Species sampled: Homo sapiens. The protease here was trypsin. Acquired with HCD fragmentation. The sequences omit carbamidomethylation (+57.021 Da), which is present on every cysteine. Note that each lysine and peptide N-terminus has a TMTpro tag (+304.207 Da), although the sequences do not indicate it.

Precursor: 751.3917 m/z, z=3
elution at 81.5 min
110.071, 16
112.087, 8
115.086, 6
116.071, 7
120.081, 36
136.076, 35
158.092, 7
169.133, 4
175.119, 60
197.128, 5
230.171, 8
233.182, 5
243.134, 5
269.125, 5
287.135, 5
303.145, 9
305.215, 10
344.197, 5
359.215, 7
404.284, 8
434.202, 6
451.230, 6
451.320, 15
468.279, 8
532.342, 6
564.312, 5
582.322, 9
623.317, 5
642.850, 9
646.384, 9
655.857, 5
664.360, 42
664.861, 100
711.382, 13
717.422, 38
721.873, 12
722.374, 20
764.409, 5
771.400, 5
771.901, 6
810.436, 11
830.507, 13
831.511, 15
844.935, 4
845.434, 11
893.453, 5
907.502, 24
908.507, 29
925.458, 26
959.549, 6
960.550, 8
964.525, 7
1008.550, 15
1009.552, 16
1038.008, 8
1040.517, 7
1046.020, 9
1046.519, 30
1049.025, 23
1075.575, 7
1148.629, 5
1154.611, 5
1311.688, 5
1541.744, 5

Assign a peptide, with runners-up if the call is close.
YNLDDYRTPVFIFER
Conf.: 0.99
Also possible: none

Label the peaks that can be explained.
m/z 175.119: y1+
m/z 664.360: y10++
m/z 120.081: imm(F)
m/z 136.076: imm(Y)
m/z 925.458: b5+
m/z 907.502: y7+
m/z 1009.552: y8+ iso1
m/z 1008.550: y8+
m/z 711.382: y5+
m/z 810.436: b4+
m/z 305.215: tag ion
m/z 582.322: b2+
m/z 112.087: imm(R-NH3)
m/z 468.279: b1+
m/z 158.092: y1-NH3+
m/z 434.202: y3-NH3+
m/z 771.901: b10++ iso1
m/z 451.230: y3+
m/z 564.312: y4+
m/z 344.197: int(PVF)
m/z 287.135: y2-NH3+
m/z 771.400: b10++
m/z 844.935: b11++

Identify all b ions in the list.
b1, b2, b4, b5, b10 and b11.

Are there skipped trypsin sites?
It contains 1, located after R7.

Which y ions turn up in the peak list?
y1, y3, y4, y5, y7, y8 and y10.

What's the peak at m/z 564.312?
The peak at m/z 564.312 comes from y4+, that is, the last 4 residues (IFER), charge 1+.